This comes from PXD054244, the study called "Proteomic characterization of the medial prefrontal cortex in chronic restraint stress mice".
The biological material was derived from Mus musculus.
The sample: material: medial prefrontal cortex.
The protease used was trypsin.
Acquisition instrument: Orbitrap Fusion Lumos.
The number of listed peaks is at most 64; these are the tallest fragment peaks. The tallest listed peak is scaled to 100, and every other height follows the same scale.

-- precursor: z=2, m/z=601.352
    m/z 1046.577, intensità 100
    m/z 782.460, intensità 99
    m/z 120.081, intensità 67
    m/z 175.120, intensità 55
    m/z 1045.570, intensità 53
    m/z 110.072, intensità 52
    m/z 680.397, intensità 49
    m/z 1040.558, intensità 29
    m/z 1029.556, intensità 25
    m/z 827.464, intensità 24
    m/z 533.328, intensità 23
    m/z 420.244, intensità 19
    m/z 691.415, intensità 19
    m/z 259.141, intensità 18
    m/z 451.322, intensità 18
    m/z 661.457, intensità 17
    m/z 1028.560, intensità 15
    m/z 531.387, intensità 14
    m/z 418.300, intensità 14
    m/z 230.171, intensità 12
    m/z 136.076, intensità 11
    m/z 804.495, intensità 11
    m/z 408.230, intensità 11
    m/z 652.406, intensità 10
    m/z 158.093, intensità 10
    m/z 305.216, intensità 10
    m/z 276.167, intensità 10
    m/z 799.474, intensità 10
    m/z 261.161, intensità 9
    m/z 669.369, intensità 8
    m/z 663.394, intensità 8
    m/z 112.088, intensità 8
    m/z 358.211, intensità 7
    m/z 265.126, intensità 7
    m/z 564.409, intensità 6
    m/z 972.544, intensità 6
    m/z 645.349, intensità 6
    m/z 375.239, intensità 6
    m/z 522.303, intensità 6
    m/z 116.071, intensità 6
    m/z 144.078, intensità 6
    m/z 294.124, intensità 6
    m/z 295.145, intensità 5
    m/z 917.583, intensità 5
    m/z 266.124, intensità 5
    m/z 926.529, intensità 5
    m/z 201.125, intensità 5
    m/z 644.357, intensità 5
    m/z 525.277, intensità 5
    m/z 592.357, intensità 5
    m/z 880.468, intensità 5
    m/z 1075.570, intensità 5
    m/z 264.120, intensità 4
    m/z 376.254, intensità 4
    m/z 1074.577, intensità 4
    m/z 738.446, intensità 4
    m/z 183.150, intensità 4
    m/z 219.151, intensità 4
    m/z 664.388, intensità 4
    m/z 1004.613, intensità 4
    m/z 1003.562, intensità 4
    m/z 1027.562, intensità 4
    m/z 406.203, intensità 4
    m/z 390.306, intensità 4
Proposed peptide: (tmtpro)-DLFFVTR
ID confidence: confident, 99%
Chemical formula: C51[13C]7H89N11[15N]2O14
Theoretical neutral mass: 1200.6827 Da
Explained intensity: 48%
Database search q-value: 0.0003
Protein match: Disabled homolog 2-interacting protein (Dab2ip, Q3UHC7)
Observed mass: 1200.689 Da
Residues whose order the peaks leave open: none
Peak annotations:
    m/z 1046.577, intensità 100 <n/a>
    m/z 782.460, intensità 99 <y6>
    m/z 120.081, intensità 67 <imm(F)>
    m/z 175.120, intensità 55 <y1>
    m/z 1045.570, intensità 53 <n/a>
    m/z 110.072, intensità 52 <n/a>
    m/z 680.397, intensità 49 <b3>
    m/z 1040.558, intensità 29 <n/a>
    m/z 1029.556, intensità 25 <n/a>
    m/z 827.464, intensità 24 <b4>
    m/z 533.328, intensità 23 <b2>
    m/z 420.244, intensità 19 <b1>
    m/z 691.415, intensità 19 <n/a>
    m/z 259.141, intensità 18 <y2-NH3>
    m/z 451.322, intensità 18 <n/a>
    m/z 661.457, intensità 17 <n/a>
    m/z 1028.560, intensità 15 <n/a>
    m/z 531.387, intensità 14 <n/a>
    m/z 418.300, intensità 14 <n/a>
    m/z 230.171, intensità 12 <n/a>
    m/z 136.076, intensità 11 <n/a>
    m/z 804.495, intensità 11 <n/a>
    m/z 408.230, intensità 11 <internal-LFF>
    m/z 652.406, intensità 10 <a3>
    m/z 158.093, intensità 10 <y1-NH3>
    m/z 305.216, intensità 10 <tag ion>
    m/z 276.167, intensità 10 <y2>
    m/z 799.474, intensità 10 <a4>
    m/z 261.161, intensità 9 <internal-LF>
    m/z 669.369, intensità 8 <y5>
    m/z 663.394, intensità 8 <n/a>
    m/z 112.088, intensità 8 <imm(R-NH3)>
    m/z 358.211, intensità 7 <y3-NH3>
    m/z 265.126, intensità 7 <n/a>
    m/z 564.409, intensità 6 <n/a>
    m/z 972.544, intensità 6 <n/a>
    m/z 645.349, intensità 6 <n/a>
    m/z 375.239, intensità 6 <y3>
    m/z 522.303, intensità 6 <y4>
    m/z 116.071, intensità 6 <n/a>
    m/z 144.078, intensità 6 <n/a>
    m/z 294.124, intensità 6 <n/a>
    m/z 295.145, intensità 5 <internal-FF>
    m/z 917.583, intensità 5 <n/a>
    m/z 266.124, intensità 5 <n/a>
    m/z 926.529, intensità 5 <b5>
    m/z 201.125, intensità 5 <internal-VT>
    m/z 644.357, intensità 5 <n/a>
    m/z 525.277, intensità 5 <n/a>
    m/z 592.357, intensità 5 <n/a>
    m/z 880.468, intensità 5 <n/a>
    m/z 1075.570, intensità 5 <n/a>
    m/z 264.120, intensità 4 <n/a>
    m/z 376.254, intensità 4 <n/a>
    m/z 1074.577, intensità 4 <n/a>
    m/z 738.446, intensità 4 <n/a>
    m/z 183.150, intensità 4 <n/a>
    m/z 219.151, intensità 4 <n/a>
    m/z 664.388, intensità 4 <n/a>
    m/z 1004.613, intensità 4 <n/a>
    m/z 1003.562, intensità 4 <n/a>
    m/z 1027.562, intensità 4 <n/a>
    m/z 406.203, intensità 4 <n/a>
    m/z 390.306, intensità 4 <n/a>